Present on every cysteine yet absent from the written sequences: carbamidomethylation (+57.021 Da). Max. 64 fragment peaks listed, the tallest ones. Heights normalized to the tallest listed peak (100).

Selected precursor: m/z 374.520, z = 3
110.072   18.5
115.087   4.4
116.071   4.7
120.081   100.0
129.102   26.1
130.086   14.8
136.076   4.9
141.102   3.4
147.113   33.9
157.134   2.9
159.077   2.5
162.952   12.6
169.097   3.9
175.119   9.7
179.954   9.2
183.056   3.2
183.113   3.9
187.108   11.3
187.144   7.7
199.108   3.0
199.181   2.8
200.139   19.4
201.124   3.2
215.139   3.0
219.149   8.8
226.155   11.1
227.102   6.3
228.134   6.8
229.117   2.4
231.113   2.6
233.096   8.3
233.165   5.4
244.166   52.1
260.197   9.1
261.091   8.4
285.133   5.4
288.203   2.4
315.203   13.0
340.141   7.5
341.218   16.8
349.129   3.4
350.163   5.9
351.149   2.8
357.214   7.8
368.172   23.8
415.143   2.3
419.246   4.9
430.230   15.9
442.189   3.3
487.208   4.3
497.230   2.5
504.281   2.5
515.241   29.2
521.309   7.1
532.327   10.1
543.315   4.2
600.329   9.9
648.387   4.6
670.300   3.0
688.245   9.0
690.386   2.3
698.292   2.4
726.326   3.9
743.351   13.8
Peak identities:
110.072: immonium H
120.081: immonium F
129.102: y1-H2O
130.086: y1-NH3
147.113: y1
226.155: y2-H2O
231.113: b2-CH4SO
244.166: y2
315.203: y3
368.172: b3-CH4SO
430.230: y4
515.241: b4-CH4SO
543.315: y5
690.386: y6
743.351: b6-CH4SO
What it could be:
#1 M[Oxidation]FHFLDAPK, 99%
Mods: oxidation on M1
Explained intensity: 55%
Measured neutral mass: 1120.538 Da
Stretches of unproven order: M1-H3

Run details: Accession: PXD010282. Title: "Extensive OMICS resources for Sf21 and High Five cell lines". The study's record names Spodoptera frugiperda and Trichoplusia ni. Experimental condition: strain: Sf21; material: cells; extract: tryptic peptides, high pH reversed-phase prefractionated; method: MaxQuant Andromeda peak list, HCD FTMS. Cleavage enzyme: trypsin. The peak lists were processed by MaxQuant, which moves fragments of known charge to their 1+ m/z.